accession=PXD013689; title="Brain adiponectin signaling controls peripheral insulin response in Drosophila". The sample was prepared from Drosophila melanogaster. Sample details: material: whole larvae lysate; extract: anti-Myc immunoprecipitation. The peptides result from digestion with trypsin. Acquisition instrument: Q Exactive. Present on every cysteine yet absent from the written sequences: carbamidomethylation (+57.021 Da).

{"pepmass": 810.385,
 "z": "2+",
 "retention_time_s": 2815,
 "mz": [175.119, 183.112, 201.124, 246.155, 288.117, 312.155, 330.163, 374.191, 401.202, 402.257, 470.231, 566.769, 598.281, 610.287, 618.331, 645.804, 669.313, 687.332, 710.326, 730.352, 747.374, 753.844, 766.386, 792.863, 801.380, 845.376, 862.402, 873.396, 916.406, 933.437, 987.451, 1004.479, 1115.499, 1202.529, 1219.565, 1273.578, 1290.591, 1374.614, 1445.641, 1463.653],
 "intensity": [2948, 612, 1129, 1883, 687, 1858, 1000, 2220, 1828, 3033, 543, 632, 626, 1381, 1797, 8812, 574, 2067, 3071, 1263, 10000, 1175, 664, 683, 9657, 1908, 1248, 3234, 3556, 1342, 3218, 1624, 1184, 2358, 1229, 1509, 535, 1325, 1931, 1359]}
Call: LSEASQAADESERAR (high)
Formula: C63H106N22O28
Monoisotopic mass: 1618.7547 Da
Cleavages seen: 13 of 14
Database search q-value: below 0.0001
Assigned peaks: y1 at 175.119 | b2-18 at 183.112 | b2 at 201.124 | y2 at 246.155 | int SEA at 288.117 | b3-18 at 312.155 | b3 at 330.163 | b4 at 401.202 | y3 at 402.257 | y10^2+ at 566.769 | b6-18 at 598.281 | y11^2+ at 610.287 | y5 at 618.331 | y12^2+ at 645.804 | b7-18 at 669.313 | b7 at 687.332 | y13^2+ at 710.326 | y6-17 at 730.352 | y6 at 747.374 | y14^2+ at 753.844 | prec-18^2+ at 801.380 | y7-17 at 845.376 | y7 at 862.402 | b9 at 873.396 | y8-17 at 916.406 | y8 at 933.437 | y9-17 at 987.451 | y9 at 1004.479 | y10-17 at 1115.499 | y11-17 at 1202.529 | y11 at 1219.565 | y12-17 at 1273.578 | y12 at 1290.591 | b13 at 1374.614 | b14 at 1445.641